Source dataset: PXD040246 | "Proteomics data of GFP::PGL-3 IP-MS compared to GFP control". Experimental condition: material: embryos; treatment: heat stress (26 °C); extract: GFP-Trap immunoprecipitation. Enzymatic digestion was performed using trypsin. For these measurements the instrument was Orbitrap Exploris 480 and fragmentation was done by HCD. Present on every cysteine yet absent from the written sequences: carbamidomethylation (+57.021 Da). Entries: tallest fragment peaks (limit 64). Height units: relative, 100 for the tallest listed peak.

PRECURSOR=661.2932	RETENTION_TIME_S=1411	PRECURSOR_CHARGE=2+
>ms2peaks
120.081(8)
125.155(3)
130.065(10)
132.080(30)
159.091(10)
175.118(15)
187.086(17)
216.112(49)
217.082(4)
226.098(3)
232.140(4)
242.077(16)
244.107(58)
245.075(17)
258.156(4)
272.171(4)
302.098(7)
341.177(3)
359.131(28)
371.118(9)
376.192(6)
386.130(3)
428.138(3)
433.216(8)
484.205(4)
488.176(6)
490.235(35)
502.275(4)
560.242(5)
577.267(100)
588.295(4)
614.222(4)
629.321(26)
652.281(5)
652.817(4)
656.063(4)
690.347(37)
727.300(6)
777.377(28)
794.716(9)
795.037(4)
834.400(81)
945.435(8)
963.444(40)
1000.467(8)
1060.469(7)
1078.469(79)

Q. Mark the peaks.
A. imm(W) 159.091, y1 175.118, a2 216.112, int(DE-CO) 217.082, b2-H2O 226.098, y2 232.140, b2 244.107, int(DE) 245.075, int(DEG) 302.098, b3 359.131, y4 376.192, y5 433.216, b4 488.176, y6 490.235, y7-NH3 560.242, y7 577.267, b6-H2O 614.222, precursor-H2O++ 652.281, y8 690.347, b7-H2O 727.300, y9 777.377, y10 834.400, y11-H2O 945.435, y11 963.444, y12-H2O 1060.469, y12 1078.469

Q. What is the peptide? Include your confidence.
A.
1) GWDEGSISGGGSGR [99%]

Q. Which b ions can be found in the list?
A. b2, b3 and b4.

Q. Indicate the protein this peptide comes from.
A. ALG-1 (ain-2, H2KY58), residues 431 to 444.

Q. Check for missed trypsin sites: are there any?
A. No site was missed.